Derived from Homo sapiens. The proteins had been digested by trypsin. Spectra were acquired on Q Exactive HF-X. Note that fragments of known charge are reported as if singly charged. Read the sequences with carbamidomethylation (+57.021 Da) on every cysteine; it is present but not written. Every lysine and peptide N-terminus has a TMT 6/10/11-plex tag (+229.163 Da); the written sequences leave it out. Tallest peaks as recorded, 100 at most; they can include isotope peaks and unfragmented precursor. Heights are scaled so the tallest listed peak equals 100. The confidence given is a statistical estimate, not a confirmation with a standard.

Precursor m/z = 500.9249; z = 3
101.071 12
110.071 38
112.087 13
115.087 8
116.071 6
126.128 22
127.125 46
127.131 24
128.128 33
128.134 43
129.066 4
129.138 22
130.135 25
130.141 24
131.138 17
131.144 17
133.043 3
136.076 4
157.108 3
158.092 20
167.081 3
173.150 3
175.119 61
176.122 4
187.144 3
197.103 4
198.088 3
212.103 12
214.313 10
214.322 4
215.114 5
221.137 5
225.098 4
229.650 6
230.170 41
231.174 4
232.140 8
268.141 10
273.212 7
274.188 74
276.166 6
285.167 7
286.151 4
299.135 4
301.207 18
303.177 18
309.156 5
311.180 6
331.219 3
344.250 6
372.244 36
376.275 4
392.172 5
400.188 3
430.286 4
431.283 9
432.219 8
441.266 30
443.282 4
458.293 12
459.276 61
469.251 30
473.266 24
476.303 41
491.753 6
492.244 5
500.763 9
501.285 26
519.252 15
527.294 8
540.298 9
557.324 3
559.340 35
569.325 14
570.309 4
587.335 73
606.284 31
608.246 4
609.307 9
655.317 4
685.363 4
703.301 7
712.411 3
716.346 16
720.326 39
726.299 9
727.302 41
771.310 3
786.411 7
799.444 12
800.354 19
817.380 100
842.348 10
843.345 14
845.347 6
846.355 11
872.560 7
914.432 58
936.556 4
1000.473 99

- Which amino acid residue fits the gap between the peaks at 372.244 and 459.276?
  With a residue mass of 87.032, serine (S) matches the gap of 87.032.

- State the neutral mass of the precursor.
  1499.753 Da, which is the difference m/z − 1.00728 multiplied by 3.

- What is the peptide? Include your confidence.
  AASQPPNSSEAGR
Conf.: 99%
Could also be: n/a

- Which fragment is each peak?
  m/z 101.071: immonium Q
m/z 112.087: immonium R-NH3
m/z 126.128: reporter ion
m/z 127.125: reporter ion
m/z 127.131: reporter ion
m/z 128.128: reporter ion
m/z 128.134: reporter ion
m/z 129.066: internal AG
m/z 129.138: reporter ion
m/z 130.135: reporter ion
m/z 130.141: reporter ion
m/z 131.138: reporter ion
m/z 131.144: reporter ion
m/z 157.108: y1-H2O+
m/z 158.092: y1-NH3+
m/z 175.119: y1+
m/z 176.122: y1+ 13C
m/z 212.103: internal PN
m/z 215.114: y2-NH3+
m/z 230.170: tag ion
m/z 231.174: tag ion 13C
m/z 232.140: y2+
m/z 273.212: a1+
m/z 285.167: y3-H2O+
m/z 286.151: y3-NH3+
m/z 299.135: internal PNS
m/z 301.207: b1+
m/z 303.177: y3+
m/z 309.156: internal PPN
m/z 344.250: a2+
m/z 372.244: b2+
m/z 400.188: y8-H2O++
m/z 431.283: a3+
m/z 432.219: y4+
m/z 441.266: b3-H2O+
m/z 459.276: b3+
m/z 519.252: y5+
m/z 559.340: a4+
m/z 569.325: b4-H2O+
m/z 570.309: b4-NH3+
m/z 587.335: b4+
m/z 606.284: y6+
m/z 703.301: y7-NH3+
m/z 720.326: y7+
m/z 800.354: y8-NH3+
m/z 817.380: y8+
m/z 914.432: y9+